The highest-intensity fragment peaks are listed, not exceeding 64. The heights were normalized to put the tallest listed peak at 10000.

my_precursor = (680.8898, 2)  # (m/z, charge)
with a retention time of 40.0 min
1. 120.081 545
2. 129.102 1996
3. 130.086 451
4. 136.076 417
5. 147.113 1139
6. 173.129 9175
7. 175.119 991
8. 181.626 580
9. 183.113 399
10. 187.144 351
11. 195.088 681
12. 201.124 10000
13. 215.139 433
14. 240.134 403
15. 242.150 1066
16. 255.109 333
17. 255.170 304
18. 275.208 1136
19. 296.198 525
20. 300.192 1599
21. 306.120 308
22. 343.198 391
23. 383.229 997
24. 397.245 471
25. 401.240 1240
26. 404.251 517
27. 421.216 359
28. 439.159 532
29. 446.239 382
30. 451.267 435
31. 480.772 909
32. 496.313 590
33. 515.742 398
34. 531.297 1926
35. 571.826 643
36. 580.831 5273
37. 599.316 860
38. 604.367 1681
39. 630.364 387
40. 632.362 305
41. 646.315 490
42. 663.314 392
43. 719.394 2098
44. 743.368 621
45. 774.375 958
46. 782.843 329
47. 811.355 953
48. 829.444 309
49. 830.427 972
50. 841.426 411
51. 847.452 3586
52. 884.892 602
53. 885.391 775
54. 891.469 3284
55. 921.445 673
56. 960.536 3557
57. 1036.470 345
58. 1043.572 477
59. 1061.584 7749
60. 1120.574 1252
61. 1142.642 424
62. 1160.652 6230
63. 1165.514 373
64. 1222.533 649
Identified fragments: {"147.113": "y1+ +K", "275.208": "y2+ +K", "404.251": "y3+ +E", "604.367": "y5+ +SL", "719.394": "y6+ +D", "847.452": "y7+ +Q", "960.536": "y8+ +L", "480.772": "y8++", "1061.584": "y9+ +T", "531.297": "y9++", "1160.652": "y10+ +V", "580.831": "y10++", "630.364": "y11++ +V", "201.124": "b2+ +TV", "300.192": "b3+ +V", "401.240": "b4+ +T", "129.102": "y1-H2O+", "130.086": "y1-NH3+", "829.444": "y7-H2O+", "830.427": "y7-NH3+", "1043.572": "y9-H2O+", "1142.642": "y10-H2O+", "571.826": "y10-H2O++", "183.113": "b2-H2O+", "383.229": "b4-H2O+", "496.313": "b5-H2O+", "173.129": "a2+", "187.144": "int. TL-CO", "215.139": "int. TL", "242.150": "int. LQ", "343.198": "int. TLQ"}
Best match: TVVTLQDSLEKK, probability 0.99
Formula: C59H105N15O21 | Monoisotopic mass: 1359.7609 Da | Precursor error: +3.0 ppm | Backbone bonds with an ion: 10 of 11 | Stretches of unproven order: S8-L9

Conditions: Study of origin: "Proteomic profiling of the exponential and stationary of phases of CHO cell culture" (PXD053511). organism=Cricetulus griseus. Sample conditions: strain: CHO-K1GS (non-antibody producing); material: cell pellet; medium: CD FortiCHO with 4 mM L-glutamine; treatment: cycloheximide before harvest; dose: 100 µg/ml for 5 min; time: 96 h (exponential phase). Digestion was done with trypsin. Which instrument and fragmentation? Orbitrap Eclipse and HCD.